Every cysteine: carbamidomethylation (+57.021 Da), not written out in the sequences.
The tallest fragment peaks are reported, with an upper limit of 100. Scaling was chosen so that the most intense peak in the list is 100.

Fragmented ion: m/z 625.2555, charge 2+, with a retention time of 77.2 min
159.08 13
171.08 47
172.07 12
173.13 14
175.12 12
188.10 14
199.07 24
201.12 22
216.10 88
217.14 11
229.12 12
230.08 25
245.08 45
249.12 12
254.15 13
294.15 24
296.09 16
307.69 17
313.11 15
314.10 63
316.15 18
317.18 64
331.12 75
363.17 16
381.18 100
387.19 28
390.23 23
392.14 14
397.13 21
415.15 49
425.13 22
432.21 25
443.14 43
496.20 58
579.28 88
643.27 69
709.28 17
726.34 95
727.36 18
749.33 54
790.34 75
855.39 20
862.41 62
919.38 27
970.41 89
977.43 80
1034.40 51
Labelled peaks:
ion	m/z
y2	294.15
y3	381.18
y4	496.20
y5	643.27
y6	790.34
y7	919.38
b2	216.10
b3	331.12
y3-CH4SO	317.18
y3-H2O	363.17
y4-CH4SO	432.21
y5-CH4SO	579.28
y6-CH4SO	726.34
y7-CH4SO	855.39
y8-CH4SO	970.41
b2-NH3	199.07
b3-H2O	313.11
b3-NH3	314.10
b4-NH3	443.14
a2	188.10
int ND	230.08
int DE	245.08
int DEF	392.14
Likeliest peptide: TNDEFFDSM(+15.99)K
Assignment confidence: confident, 99%
Mods: oxidation on M9; Formula: C53H76N12O21S; Theoretical neutral mass: 1248.4969 Da; Error: -0.3 ppm; Share of listed intensity explained: 64%; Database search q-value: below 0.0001; Precursor neutral mass: 1248.496 Da; Order not fixed by the main ion series: T1-N2, M9-K10
Likely co-fragmented peptide: ASIDIEDDGSVK (2+), giving b2 159.08, b4 387.19, y4 390.23, y7 749.33, y8 862.41

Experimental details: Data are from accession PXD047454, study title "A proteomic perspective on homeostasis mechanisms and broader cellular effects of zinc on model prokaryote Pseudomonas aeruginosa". Sample from Pseudomonas aeruginosa PAO1. Recorded for this sample: material: cells; medium: M9 minimal medium; time: 16 h (mid-log phase). Enzymatic digestion was performed using trypsin. Instrument of acquisition: Q Exactive.